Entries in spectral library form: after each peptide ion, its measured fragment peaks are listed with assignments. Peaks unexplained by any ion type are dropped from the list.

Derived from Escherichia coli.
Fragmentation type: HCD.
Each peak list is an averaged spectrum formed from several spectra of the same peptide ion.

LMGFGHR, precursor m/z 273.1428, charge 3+
86.097, 100 <Imm-L/I>
104.053, 56 <Imm-M>
110.072, 5 <Imm-H>
112.087, 2 <Imm-R-NH3>
120.081, 38 <Imm-F>
156.593, 4 <y2++>
158.092, 2 <y1-NH3>
161.074, 5 <int. MG-CO>
175.119, 20 <y1>
185.103, 5 <y3++>
189.070, 7 <int. MG>
195.088, 4 <int. GH>
217.137, 6 <a2>
258.638, 9 <y4++>
287.148, 9 <y5++>
312.178, 5 <y2>
369.200, 34 <y3>
516.269, 7 <y4>
556.263, 2 <y5-NH3>
573.290, 27 <y5>
Certainty: confident, 99%

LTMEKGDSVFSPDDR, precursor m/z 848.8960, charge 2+
175.119, 30 <y1>
187.144, 10 <a2>
197.128, 8 <b2-H2O>
215.139, 18 <b2>
233.095, 7 <int. TM>
240.134, 21 <int. EK-H2O>
258.144, 7 <int. EK>
261.090, 14 <int. ME>
290.146, 54 <y2>
328.169, 22 <b3-H2O>
362.138, 8 <int. TME>
389.185, 6 <int. MEK>
447.227, 7 <a4>
475.221, 15 <b4>
485.198, 5 <y4-NH3>
502.225, 25 <y4>
589.258, 26 <y5>
603.320, 5 <b5>
611.788, 27 <y11++>
660.338, 6 <b6>
676.309, 10 <y12++>
736.325, 33 <y6>
741.829, 22 <y13++>
775.365, 11 <b7>
792.353, 17 <y14++>
835.394, 11 <y7>
839.890, 20 <prec-H2O++>
922.425, 34 <y8>
961.465, 6 <b9>
1037.452, 17 <y9>
1094.475, 100 <y10>
1108.533, 5 <b10>
1195.565, 5 <b11>
1222.569, 29 <y11>
1351.612, 14 <y12>
1407.645, 8 <b13>
1482.652, 9 <y13>
Certainty: confident, 99%

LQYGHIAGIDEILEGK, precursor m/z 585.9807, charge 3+
129.102, 56 <y1-H2O>
130.086, 30 <y1-NH3>
136.076, 50 <Imm-Y>
143.118, 20 <int. GI-CO>
147.113, 43 <y1>
171.113, 21 <int. GI>
187.108, 21 <y2-NH3>
195.088, 28 <int. GH>
201.124, 20 <int. ID-CO>
204.135, 100 <y2>
225.123, 35 <b2-NH3>
229.118, 33 <int. ID>
245.077, 25 <int. DE>
315.166, 56 <y3-H2O>
333.177, 56 <y3>
446.261, 73 <y4>
559.345, 36 <y5>
582.269, 20 <b5-NH3>
688.385, 34 <y6>
803.417, 41 <y7>
973.521, 36 <y9>
1044.558, 68 <y10>
1157.639, 33 <y11>
Certainty: confident, 99%